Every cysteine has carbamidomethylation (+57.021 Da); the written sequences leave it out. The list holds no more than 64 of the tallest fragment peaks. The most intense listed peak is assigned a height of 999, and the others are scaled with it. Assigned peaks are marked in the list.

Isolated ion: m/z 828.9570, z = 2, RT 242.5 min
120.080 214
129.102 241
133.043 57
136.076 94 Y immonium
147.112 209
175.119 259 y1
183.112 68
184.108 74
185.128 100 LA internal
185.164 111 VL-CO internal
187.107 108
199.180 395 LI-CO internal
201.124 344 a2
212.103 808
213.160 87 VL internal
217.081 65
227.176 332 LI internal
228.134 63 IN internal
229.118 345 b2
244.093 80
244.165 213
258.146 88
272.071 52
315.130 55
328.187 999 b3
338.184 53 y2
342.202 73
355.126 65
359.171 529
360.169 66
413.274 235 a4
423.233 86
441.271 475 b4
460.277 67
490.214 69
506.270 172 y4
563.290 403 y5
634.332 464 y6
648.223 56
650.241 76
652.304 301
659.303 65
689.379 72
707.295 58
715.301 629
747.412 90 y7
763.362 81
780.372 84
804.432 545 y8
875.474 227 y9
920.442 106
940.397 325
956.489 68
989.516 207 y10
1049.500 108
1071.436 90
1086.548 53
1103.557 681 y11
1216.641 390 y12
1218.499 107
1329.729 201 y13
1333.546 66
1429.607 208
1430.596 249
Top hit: LDVLINNAGLAGPAYR (prob. 0.99)
Modifications: none
Bonds covered: 13 of 15
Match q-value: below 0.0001
Protein: Retinol dehydrogenase 14 (TRIADDRAFT_57289, B3RZ12)
Measured neutral mass: 1655.899 Da
Residues whose order the peaks leave open: L1-D2, P13-A14

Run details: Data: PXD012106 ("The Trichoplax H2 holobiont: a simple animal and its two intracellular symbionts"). The sample originates from Trichoplax sp. H2. Sample details: material: whole animals. Proteolytic enzyme: trypsin. The mass spectrometer used was Q Exactive, with HCD as the fragmentation method.